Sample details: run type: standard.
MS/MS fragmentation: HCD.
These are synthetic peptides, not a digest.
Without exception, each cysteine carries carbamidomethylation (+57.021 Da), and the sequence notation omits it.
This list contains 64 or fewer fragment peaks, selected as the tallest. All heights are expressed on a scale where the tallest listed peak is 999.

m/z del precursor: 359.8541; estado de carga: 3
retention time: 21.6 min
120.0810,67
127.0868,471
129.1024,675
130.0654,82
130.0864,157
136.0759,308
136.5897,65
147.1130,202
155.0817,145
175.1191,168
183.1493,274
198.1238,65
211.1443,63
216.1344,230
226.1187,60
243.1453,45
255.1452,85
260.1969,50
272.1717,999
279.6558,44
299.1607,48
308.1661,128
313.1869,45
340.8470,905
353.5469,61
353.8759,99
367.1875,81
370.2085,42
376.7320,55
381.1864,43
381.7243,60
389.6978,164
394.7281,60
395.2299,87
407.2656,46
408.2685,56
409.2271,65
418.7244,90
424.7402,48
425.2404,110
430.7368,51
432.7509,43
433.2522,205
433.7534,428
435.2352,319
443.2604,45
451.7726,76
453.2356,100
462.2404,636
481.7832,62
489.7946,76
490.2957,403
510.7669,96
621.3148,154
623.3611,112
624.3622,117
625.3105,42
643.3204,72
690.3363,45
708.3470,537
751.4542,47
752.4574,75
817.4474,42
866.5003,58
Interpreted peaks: [(272.17, "y2+"), (340.85, "y8+++"), (462.24, "y7++"), (708.35, "y5+"), (127.09, "a2+"), (435.24, "y3+"), (136.08, "imm(Y)"), (216.13, "int(SK)"), (175.12, "y1+"), (621.31, "y4+"), (155.08, "b2+"), (453.24, "y7-H2O++"), (510.77, "y8++"), (418.72, "y6++"), (255.15, "y2-NH3+"), (643.32, "b6+"), (198.12, "int(SK-H2O)"), (136.59, "y2++"), (313.19, "int(PSK)"), (690.34, "y5-H2O+"), (625.31, "b6-H2O+"), (370.21, "b4+")]
Shortlist:
* GPSKSWYPR (99%)
Theoretical neutral mass: 1076.5403 Da
Precursor mass error: +0.1 ppm
Residues the ladder does not order: none